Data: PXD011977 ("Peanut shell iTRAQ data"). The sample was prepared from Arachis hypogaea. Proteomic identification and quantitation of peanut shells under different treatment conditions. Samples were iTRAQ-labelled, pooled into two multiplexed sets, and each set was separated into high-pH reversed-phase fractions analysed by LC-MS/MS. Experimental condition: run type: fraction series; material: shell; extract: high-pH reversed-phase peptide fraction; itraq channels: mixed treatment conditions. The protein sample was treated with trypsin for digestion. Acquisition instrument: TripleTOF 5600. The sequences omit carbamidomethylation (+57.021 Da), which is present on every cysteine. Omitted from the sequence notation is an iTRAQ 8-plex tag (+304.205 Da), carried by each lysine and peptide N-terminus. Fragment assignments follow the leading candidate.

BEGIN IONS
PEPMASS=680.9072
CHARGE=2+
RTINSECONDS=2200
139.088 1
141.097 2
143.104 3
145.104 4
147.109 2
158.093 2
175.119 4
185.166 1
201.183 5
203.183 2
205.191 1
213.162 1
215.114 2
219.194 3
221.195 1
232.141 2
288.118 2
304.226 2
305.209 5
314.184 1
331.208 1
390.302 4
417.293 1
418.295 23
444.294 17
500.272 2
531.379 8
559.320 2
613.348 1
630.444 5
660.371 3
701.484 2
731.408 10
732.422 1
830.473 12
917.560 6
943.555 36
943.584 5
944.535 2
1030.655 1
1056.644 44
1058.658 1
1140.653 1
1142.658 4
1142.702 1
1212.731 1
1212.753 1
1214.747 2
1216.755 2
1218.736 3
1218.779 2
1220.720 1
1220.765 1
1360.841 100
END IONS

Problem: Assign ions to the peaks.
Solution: 175.119 (y1) | 232.141 (y2) | 331.208 (y3) | 444.294 (y4) | 559.320 (y5) | 660.371 (y6) | 731.408 (y7) | 830.473 (y8) | 943.555 (y9) | 418.295 (b1) | 531.379 (b2) | 630.444 (b3) | 701.484 (b4) | 917.560 (b6) | 1030.655 (b7) | 158.093 (y1-NH3) | 215.114 (y2-NH3) | 314.184 (y3-NH3) | 390.302 (a1) | 1360.841 (prec) | 288.118 (internal ATD) | 305.209 (intact tag) | 732.422 (y7 13C)

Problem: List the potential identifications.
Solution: ILVATDLVGR
ID confidence: 0.99

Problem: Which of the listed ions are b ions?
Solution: b1, b2, b3, b4, b6 and b7.